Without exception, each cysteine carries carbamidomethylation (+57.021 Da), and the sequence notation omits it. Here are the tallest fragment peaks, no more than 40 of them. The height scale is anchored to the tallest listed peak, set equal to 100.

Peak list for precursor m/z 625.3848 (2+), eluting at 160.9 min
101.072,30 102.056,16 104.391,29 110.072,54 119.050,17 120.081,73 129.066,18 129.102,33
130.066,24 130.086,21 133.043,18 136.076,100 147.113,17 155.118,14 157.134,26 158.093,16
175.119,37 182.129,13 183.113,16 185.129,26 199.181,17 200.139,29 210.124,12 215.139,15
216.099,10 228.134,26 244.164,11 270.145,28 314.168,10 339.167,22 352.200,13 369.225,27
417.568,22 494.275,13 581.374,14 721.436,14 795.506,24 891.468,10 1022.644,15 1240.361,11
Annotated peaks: 175.119 y1 +R, 369.225 y3 +PP, 581.374 y5 +LV, 795.506 y7 +TI, 1022.644 y9 +QV, 228.134 b2 +QV, 158.093 y1-NH3, 352.200 y3-NH3, 210.124 b2-H2O, 339.167 b3-NH3, 101.072 a1, 200.139 a2
Possible peptides: {"QVQVTILVPPR": "almost certain, 99%"}
PTMs: none
Molecular formula: C57H100N16O15
Bond coverage: 5 of 10
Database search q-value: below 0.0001
From protein: FimV N-terminal domain protein (fimV, A0ABR4RDB2)
Protein positions: 173-183
Measured neutral mass: 1248.755 Da
Residues the ladder does not order: Q1-V2, Q3-V4, T5-I6, L7-V8

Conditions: Sampled organism(s): Bordetella bronchiseptica. The sample: material: cells; medium: Stainer-Scholte medium. Proteins were cut into peptides with trypsin. Measurements were performed with Q Exactive as the instrument.